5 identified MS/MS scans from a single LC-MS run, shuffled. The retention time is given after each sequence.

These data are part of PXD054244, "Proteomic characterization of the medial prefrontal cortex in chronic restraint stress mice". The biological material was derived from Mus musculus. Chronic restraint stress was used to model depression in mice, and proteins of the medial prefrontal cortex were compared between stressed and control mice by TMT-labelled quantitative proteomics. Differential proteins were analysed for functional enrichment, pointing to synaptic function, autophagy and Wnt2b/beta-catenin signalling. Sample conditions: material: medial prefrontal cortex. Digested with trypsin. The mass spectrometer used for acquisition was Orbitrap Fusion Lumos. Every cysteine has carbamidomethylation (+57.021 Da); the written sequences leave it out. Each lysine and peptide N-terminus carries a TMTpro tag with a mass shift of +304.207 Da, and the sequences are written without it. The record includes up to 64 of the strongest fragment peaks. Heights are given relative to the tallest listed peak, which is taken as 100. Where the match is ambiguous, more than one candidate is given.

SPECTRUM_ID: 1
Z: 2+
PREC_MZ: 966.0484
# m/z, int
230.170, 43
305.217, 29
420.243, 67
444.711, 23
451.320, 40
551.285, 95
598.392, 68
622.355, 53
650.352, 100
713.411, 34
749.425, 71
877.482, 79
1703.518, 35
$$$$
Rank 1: DMVVQLIDDFK
Conf.: 99%
Ions assigned:
  305.217 intact tag
  420.243 b1
  451.320 y1
  551.285 b2
  598.392 y2
  622.355 a3
  650.352 b3
  713.411 y3
  749.425 b4
  877.482 b5
Retention time: 59.7 min

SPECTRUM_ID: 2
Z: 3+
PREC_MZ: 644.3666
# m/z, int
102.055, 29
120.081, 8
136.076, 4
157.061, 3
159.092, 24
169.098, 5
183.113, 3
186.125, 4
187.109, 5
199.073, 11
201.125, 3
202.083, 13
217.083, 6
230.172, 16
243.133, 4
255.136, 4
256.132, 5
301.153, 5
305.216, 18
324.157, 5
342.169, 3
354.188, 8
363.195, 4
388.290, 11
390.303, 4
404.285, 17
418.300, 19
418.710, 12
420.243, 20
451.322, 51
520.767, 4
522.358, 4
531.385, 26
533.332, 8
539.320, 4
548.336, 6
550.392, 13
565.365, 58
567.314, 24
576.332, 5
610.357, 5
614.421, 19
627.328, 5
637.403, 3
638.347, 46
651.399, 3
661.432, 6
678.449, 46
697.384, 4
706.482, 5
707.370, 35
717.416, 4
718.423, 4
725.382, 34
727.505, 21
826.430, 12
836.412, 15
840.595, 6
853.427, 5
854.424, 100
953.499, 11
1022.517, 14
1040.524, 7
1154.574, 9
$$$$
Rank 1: DFASEVSNVLNK
Conf.: 99%
Ions assigned:
  102.055 Imm-E
  120.081 Imm-F
  169.098 internal VS-H2O
  187.109 internal VS
  199.073 internal SE-H2O
  202.083 internal SN
  217.083 internal SE
  301.153 internal VSN
  305.216 intact tag
  420.243 b1
  451.322 y1
  539.320 a2
  548.336 y2-NH3
  565.365 y2
  567.314 b2
  610.357 a3
  638.347 b3
  678.449 y3
  697.384 a4
  707.370 b4-H2O
  725.382 b4
  826.430 a5
  836.412 b5-H2O
  854.424 b5
  953.499 b6
  1022.517 b7-H2O
  1040.524 b7
  1154.574 b8
Retention time: 50.6 min

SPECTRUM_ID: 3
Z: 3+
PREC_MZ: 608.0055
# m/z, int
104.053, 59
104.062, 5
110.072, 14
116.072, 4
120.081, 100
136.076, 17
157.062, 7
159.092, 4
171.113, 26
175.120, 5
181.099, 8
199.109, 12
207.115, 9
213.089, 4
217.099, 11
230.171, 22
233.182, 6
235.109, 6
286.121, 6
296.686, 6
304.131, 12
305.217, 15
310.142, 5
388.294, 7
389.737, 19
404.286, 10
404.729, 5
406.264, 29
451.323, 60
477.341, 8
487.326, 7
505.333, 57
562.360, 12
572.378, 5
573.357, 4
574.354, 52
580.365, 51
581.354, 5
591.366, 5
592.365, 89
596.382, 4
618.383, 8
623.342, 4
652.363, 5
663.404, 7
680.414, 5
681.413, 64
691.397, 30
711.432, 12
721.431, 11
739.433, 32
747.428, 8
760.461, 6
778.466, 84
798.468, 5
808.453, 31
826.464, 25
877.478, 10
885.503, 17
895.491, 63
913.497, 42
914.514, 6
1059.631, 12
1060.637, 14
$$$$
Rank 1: TVSFSSMPTEK
Conf.: 99%
Ions assigned:
  104.053 Imm-M
  120.081 Imm-F
  171.113 internal PT-CO
  181.099 internal PT-H2O
  199.109 internal PT
  207.115 internal SF-CO
  217.099 internal SF-H2O
  235.109 internal SF
  305.217 intact tag
  389.737 y4(2+)
  406.264 b1
  451.323 y1
  477.341 a2
  487.326 b2-H2O
  505.333 b2
  574.354 b3-H2O
  580.365 y2
  592.365 b3
  663.404 y3-H2O
  681.413 y3
  739.433 b4
  760.461 y4-H2O
  778.466 y4
  798.468 a5
  808.453 b5-H2O
  826.464 b5
  885.503 a6
  895.491 b6-H2O
  913.497 b6
Retention time: 37.8 min

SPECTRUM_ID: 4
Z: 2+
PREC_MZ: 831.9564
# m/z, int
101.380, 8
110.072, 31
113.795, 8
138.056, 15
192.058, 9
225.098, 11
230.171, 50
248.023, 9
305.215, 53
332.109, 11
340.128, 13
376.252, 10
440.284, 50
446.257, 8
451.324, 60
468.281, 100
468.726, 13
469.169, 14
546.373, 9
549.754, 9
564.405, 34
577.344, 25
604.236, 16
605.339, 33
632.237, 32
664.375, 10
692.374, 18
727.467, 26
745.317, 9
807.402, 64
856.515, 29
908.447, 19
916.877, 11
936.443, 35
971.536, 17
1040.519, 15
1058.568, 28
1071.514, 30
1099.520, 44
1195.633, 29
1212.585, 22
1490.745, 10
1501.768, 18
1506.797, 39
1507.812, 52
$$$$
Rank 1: YHSDEYIK
Conf.: 99%
Ions assigned:
  110.072 Imm-H
  225.098 internal HS
  305.215 intact tag
  332.109 internal SDE
  340.128 internal HSD
  440.284 a1
  451.324 y1
  468.281 b1
  468.726 b5(2+)
  469.169 internal HSDE
  564.405 y2
  577.344 a2
  605.339 b2
  664.375 a3
  692.374 b3
  727.467 y3
  807.402 b4
  856.515 y4
  908.447 a5
  936.443 b5
  971.536 y5
  1058.568 y6
  1071.514 a6
  1099.520 b6
  1195.633 y7
  1212.585 b7
Retention time: 26.3 min

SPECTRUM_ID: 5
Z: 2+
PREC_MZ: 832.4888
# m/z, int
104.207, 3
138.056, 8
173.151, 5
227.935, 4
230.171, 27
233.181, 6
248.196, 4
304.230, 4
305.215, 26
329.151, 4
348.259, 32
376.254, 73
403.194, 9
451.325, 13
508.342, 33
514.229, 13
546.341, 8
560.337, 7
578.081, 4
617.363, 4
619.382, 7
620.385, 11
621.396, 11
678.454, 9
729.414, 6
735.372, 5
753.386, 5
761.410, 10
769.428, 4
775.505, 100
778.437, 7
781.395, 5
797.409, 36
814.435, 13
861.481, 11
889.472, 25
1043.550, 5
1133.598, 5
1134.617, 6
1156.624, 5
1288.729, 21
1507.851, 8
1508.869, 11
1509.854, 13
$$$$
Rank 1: APSGSGQPGLGK
Conf.: 99%
Ions assigned:
  305.215 intact tag
  348.259 a1
  376.254 b1
  451.325 y1
  508.342 y2
  514.229 internal PSGSGQ
  560.337 b3
  617.363 b4
  678.454 y4
  761.410 b6
  775.505 y5
  861.481 a7
  889.472 b7
  1043.550 b9
  1156.624 b10
  1288.729 y11
Retention time: 25.9 min